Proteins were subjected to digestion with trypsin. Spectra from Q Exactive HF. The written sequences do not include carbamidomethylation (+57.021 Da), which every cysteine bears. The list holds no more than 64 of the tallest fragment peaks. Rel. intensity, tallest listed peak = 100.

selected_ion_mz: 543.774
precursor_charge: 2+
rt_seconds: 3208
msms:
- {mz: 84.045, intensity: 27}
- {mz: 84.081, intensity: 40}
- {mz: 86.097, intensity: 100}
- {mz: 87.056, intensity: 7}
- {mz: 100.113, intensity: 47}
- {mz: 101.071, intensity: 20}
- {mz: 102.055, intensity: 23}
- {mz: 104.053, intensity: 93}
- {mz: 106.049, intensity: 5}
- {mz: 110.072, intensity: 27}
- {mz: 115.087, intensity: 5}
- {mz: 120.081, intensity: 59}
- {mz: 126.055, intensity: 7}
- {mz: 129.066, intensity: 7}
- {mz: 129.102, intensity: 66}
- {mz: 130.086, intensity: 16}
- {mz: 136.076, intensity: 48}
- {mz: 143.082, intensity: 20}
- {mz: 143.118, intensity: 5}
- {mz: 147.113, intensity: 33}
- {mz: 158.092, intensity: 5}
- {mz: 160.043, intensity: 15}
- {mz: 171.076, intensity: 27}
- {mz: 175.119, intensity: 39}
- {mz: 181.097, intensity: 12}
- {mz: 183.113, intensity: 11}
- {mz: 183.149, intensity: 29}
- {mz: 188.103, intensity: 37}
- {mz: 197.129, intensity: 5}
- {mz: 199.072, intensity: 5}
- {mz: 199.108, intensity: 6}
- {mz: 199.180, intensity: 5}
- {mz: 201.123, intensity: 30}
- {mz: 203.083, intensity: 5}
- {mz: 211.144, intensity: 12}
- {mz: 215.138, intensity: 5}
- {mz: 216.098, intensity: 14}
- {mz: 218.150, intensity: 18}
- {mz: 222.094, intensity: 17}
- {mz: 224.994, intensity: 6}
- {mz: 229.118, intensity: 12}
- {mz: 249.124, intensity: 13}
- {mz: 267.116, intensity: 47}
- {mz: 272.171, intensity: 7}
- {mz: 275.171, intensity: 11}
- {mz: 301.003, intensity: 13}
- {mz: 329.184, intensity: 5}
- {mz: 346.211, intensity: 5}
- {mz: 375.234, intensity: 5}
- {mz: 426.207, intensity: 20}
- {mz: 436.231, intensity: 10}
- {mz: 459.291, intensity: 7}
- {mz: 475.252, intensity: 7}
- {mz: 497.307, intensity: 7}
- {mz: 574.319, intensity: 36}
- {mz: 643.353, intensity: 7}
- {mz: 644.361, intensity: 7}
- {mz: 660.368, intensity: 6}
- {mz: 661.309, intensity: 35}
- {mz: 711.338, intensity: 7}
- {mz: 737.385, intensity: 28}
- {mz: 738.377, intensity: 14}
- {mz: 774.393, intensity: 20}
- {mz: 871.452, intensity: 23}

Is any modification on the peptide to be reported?
No, none to report.

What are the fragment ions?
* 147.113 = y1
* 218.150 = y2
* 275.171 = y3
* 475.252 = y5
* 661.309 = y7
* 774.393 = y8
* 871.452 = y9
* 436.231 = y9++
* 216.098 = b2
* 129.102 = y1-H2O
* 130.086 = y1-NH3
* 201.123 = y2-NH3
* 199.072 = b2-NH3
* 87.056 = a1
* 188.103 = a2
* 84.045 = imm(E-H2O)
* 84.081 = imm(K-NH3)
* 86.097 = imm(L/I)
* 102.055 = imm(E)

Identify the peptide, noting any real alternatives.
NTPLADAEGAK
Conf.: near certain
Not ruled out: nothing close

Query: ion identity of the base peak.
The peak at m/z 86.097 is assigned to imm(L/I), which represents the immonium ion of leucine or isoleucine.

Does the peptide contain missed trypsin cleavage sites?
Zero missed sites.

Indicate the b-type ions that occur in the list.
b2.